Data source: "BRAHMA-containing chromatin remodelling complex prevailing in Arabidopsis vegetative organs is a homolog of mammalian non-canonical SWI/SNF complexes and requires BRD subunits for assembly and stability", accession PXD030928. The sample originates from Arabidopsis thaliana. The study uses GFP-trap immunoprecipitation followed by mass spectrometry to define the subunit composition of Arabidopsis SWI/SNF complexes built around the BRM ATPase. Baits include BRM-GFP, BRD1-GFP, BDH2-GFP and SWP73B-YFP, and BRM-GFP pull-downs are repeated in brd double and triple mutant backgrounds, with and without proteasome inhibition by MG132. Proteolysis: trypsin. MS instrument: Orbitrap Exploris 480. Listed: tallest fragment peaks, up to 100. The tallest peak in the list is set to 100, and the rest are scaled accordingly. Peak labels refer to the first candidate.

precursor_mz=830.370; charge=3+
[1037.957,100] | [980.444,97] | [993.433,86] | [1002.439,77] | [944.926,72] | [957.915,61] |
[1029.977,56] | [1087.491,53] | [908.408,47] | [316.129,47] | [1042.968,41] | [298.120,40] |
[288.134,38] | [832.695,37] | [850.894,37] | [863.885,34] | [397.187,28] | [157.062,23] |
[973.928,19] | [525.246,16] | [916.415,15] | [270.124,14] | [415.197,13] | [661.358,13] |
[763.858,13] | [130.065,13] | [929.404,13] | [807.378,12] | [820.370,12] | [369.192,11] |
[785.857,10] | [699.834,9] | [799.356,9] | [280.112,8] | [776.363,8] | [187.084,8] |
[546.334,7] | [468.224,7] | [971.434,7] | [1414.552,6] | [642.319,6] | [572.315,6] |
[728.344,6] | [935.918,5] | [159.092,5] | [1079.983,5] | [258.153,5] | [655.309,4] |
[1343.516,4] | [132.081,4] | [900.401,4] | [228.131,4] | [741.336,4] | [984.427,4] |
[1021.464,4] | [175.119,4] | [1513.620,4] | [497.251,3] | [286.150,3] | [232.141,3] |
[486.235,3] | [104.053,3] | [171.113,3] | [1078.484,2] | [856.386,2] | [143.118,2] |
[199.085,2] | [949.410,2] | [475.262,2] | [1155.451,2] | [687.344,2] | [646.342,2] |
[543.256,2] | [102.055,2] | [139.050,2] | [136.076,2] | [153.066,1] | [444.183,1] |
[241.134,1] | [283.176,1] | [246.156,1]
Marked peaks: none
Top hit: unidentified